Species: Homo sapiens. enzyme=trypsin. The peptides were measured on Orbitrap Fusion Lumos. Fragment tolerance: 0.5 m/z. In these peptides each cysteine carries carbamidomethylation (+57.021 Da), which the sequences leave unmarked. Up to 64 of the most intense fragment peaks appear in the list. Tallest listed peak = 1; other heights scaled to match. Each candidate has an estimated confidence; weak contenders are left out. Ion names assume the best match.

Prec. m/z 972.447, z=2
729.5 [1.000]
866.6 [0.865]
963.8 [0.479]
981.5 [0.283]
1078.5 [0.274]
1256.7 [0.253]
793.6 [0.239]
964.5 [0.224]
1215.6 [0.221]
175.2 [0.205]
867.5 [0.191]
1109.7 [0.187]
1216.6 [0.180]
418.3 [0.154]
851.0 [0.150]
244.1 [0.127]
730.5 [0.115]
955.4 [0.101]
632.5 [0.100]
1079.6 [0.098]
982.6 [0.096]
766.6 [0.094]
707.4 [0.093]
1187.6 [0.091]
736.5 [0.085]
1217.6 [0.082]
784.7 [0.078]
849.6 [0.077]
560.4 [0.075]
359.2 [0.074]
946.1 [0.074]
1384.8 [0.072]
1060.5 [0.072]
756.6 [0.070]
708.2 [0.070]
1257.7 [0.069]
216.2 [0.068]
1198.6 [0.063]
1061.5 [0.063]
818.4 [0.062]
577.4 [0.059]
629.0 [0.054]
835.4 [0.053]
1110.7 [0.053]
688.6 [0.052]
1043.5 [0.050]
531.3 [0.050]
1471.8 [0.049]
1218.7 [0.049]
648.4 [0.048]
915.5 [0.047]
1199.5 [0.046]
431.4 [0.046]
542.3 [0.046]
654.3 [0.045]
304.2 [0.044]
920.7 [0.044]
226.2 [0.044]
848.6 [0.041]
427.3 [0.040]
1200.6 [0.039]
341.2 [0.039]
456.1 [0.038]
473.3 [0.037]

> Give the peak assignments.
175.2 [y(1) +R] | 304.2 [y(2) +E] | 418.3 [y(3) +N] | 531.3 [y(4) +L] | 632.5 [y(5) +T] | 729.5 [y(6) +P] | 866.6 [y(7) +H] | 981.5 [y(8) +D] | 1109.7 [y(9) +K] | 1256.7 [y(10) +F] | 629.0 [y(10)++] | 1384.8 [y(11) +Q] | 1471.8 [y(12) +S] | 736.5 [y(12)++] | 793.6 [y(13)++ +N] | 851.0 [y(14)++ +D] | 915.5 [y(15)++ +E] | 244.1 [b(2) +NE] | 359.2 [b(3) +D] | 473.3 [b(4) +N] | 560.4 [b(5) +S] | 835.4 [b(7) +QF] | 1078.5 [b(9) +KD] | 1215.6 [b(10) +H] | 707.4 [b(12)++ +PT] | 848.6 [y(7)-H2O] | 849.6 [y(7)-NH3] | 226.2 [b(2)-H2O] | 341.2 [b(3)-H2O] | 456.1 [b(4)-NH3] | 542.3 [b(5)-H2O] | 818.4 [b(7)-NH3] | 1060.5 [b(9)-H2O] | 1198.6 [b(10)-NH3] | 216.2 [a(2)] | 1187.6 [a(10)] | 963.8 [precursor-H2O++] | 730.5 [y(6) 13C] | 867.5 [y(7) 13C] | 982.6 [y(8) 13C] | 1079.6 [b(9) 13C] | 1110.7 [y(9) 13C] | 1199.5 [b(10)-NH3 13C] | 1216.6 [b(10) 13C] | 1257.7 [y(10) 13C]

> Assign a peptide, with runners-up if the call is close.
NEDNSQFKDHPTLNER - very strong